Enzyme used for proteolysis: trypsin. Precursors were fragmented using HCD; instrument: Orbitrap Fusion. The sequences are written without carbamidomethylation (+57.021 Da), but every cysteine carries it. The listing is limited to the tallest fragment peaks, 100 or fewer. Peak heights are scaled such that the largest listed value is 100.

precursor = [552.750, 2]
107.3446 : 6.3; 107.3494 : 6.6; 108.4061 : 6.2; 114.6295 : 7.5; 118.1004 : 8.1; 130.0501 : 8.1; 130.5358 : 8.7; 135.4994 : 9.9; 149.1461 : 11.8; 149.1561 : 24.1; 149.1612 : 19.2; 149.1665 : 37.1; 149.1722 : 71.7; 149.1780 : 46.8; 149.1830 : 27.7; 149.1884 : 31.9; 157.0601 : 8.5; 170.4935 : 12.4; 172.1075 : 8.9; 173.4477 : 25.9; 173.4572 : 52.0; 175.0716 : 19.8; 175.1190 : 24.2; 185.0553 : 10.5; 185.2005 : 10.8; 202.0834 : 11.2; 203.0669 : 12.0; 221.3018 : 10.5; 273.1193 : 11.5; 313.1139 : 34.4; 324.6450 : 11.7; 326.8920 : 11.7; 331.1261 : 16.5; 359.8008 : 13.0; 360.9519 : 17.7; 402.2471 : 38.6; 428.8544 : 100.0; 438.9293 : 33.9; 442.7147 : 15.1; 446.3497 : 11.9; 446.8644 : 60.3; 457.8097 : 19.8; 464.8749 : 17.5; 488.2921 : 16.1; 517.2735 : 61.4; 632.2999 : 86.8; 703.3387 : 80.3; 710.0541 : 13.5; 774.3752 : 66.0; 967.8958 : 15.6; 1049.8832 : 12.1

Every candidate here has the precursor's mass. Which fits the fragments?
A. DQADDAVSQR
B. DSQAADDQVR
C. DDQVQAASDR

Option B, DSQAADDQVR. The number of matched b and y ions is 1 for A, 8 for B and 1 for C.

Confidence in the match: high, 99%
Annotation:
175.0716  a2+
175.1190  y1+
185.0553  b2-H2O+
203.0669  b2+
313.1139  b3-H2O+
331.1261  b3+
402.2471  y3+
442.7147  y8-H2O++
517.2735  y4+
632.2999  y5+
703.3387  y6+
774.3752  y7+